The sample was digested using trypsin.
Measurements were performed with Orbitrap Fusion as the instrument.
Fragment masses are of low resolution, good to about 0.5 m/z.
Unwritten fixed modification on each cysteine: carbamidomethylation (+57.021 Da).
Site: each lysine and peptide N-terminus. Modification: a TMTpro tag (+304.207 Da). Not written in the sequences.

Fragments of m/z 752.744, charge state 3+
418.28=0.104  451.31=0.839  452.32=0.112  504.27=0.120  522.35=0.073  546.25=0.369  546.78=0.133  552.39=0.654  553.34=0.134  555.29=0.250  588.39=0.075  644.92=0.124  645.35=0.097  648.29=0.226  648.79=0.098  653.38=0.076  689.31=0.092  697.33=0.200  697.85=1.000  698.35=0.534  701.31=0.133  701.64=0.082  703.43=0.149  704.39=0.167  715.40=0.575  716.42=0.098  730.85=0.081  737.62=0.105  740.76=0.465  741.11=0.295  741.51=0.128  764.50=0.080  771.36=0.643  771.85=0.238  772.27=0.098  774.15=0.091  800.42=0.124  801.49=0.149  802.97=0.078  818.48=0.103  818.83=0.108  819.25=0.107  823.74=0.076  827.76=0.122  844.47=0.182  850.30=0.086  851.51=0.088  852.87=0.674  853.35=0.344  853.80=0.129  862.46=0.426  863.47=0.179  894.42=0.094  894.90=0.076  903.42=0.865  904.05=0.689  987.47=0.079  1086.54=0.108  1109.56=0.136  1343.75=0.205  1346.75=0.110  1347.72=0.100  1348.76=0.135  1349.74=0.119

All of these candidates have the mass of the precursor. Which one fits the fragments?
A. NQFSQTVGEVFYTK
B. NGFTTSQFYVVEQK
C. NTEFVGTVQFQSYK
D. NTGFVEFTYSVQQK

NQFSQTVGEVFYTK, listed as A.

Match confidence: very high
Peaks accounted for: 451.31 [y1]; 552.39 [y2]; 715.40 [y3]; 862.46 [y4]; 1109.56 [b7]; 555.29 [b7 2+]; 648.29 [b9 2+]; 697.85 [b10 2+]; 771.36 [b11 2+]; 852.87 [b12 2+]; 903.42 [b13 2+]; 894.42 [b13-H2O 2+]; 546.25 [b7-H2O 2+ or y6 2+]; 452.32 [y1 M+1]; 553.34 [y2 M+1]; 716.42 [y3 M+1]; 863.47 [y4 M+1]